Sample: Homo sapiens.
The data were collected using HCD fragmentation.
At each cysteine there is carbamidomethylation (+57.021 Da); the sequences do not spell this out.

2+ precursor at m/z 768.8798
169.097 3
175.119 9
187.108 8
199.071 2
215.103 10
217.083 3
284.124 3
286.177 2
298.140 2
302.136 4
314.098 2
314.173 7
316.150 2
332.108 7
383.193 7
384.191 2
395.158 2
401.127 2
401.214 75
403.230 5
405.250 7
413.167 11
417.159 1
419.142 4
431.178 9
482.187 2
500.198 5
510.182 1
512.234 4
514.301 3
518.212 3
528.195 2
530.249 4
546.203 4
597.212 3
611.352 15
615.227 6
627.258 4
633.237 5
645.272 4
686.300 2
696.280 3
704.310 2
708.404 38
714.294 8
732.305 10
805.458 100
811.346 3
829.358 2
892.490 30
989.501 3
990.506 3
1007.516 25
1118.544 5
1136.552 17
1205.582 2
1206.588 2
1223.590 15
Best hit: VDVSEDSPPPLPER (prob. 0.99)
PTMs: none
Calculated mass: 1535.7468 Da
Share of listed intensity explained: 89%
From protein: Tyrosine-protein phosphatase non-receptor type 12 (PTPN12, Q05209)
Residues: 667-680
Taxon: Homo sapiens
Observed mass: 1535.745 Da
Order taken from the database: V1-D2, S4-E5, P12-E13
Fragment ions:
175.119  y1
187.108  a2
199.071  int. SE-H2O
215.103  b2
217.083  int. SE
284.124  int. DVS-H2O
286.177  a3
298.140  int. VSE-H2O
302.136  int. DVS
314.098  int. SED-H2O
314.173  b3
316.150  int. VSE
332.108  int. SED
383.193  b4-H2O
384.191  y3-NH3
401.214  y3
403.230  y7++
405.250  int. PPPL
419.142  int. SEDS
431.178  int. DVSE
512.234  b5-H2O
514.301  y4
530.249  b5
611.352  y5
627.258  b6-H2O
645.272  b6
704.310  a7
708.404  y6
714.294  b7-H2O
732.305  b7
805.458  y7
811.346  b8-H2O
829.358  b8
892.490  y8
989.501  y9-H2O
990.506  y9-H2O iso1
1007.516  y9
1118.544  b11-H2O
1136.552  b11
1205.582  y11-H2O
1206.588  y11-H2O iso1
1223.590  y11